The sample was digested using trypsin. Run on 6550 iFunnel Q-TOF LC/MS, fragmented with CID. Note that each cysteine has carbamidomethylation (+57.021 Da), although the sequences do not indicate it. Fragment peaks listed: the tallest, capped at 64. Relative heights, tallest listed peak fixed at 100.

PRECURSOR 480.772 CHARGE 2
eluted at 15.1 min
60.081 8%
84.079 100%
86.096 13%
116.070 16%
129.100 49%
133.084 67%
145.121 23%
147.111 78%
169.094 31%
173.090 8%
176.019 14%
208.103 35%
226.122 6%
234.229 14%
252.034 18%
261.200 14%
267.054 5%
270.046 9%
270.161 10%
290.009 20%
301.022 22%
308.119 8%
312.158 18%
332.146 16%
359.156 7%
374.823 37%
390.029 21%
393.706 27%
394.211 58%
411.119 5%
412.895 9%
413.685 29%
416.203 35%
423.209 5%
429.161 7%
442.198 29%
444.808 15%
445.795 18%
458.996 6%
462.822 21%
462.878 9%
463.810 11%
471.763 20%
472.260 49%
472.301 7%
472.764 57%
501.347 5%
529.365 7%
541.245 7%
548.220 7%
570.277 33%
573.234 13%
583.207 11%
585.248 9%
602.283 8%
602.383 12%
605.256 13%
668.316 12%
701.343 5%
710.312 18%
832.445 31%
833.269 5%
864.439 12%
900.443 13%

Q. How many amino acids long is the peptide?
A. A total of 9 residues.

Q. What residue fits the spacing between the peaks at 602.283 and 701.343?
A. The gap amounts to 99.060; the matching residue is valine (V) at residue mass 99.068.

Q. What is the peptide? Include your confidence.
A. KDDTAAVLK
Reliability: 0.99
Competing matches: nothing close

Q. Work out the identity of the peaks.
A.
- 147.111: y1
- 501.347: y5
- 602.383: y6
- 832.445: y8
- 359.156: b3
- 602.283: b6
- 701.343: b7
- 129.100: y1-H2O
- 226.122: b2-H2O
- 442.198: b4-H2O
- 585.248: b6-NH3
- 471.763: precursor-H2O 2+
- 472.260: precursor-NH3 2+
- 84.079: imm. K-NH3
- 86.096: imm. L/I
- 472.764: precursor-NH3 2+ 13C

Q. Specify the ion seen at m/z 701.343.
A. The peak at m/z 701.343 is b7: the first 7 residues (KDDTAAV), charge 1+.